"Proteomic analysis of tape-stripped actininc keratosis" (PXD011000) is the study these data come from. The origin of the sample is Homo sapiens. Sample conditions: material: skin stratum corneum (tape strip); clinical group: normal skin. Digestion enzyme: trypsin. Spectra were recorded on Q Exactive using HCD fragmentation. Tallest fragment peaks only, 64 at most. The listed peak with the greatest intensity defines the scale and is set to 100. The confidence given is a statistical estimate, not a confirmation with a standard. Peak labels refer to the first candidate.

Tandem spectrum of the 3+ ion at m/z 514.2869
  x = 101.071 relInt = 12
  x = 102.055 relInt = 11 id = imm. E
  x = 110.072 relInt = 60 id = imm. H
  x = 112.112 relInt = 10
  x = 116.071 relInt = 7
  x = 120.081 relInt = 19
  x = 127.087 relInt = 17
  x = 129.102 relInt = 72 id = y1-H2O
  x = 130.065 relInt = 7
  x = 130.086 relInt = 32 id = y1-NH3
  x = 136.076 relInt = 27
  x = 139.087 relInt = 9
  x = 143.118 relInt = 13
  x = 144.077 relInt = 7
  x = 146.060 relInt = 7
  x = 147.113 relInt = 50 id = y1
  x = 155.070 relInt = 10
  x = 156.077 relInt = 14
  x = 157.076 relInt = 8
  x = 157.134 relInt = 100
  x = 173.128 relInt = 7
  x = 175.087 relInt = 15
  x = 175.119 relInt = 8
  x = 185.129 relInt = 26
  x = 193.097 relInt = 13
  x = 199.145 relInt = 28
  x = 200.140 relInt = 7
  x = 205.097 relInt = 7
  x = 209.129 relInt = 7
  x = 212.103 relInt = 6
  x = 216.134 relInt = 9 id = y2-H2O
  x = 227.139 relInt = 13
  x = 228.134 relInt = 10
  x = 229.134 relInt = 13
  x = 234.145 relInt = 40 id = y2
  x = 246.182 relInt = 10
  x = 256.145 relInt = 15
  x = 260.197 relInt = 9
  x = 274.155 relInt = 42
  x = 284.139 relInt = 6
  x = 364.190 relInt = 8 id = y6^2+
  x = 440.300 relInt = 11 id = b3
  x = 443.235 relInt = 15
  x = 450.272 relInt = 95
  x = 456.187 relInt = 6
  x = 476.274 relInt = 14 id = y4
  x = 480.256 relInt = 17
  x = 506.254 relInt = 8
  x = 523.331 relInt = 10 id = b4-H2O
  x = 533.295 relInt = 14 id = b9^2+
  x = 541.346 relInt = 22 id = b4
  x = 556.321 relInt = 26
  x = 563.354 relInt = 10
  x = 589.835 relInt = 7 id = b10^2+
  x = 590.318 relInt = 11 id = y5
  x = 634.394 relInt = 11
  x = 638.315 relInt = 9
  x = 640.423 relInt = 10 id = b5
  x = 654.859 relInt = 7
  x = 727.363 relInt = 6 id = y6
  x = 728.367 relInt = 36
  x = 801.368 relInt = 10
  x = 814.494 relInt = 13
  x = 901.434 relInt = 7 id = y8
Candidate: [+57.0215]-RLLTVSSHNLESK
P(correct): 60%
Measured neutral mass: 1539.839 Da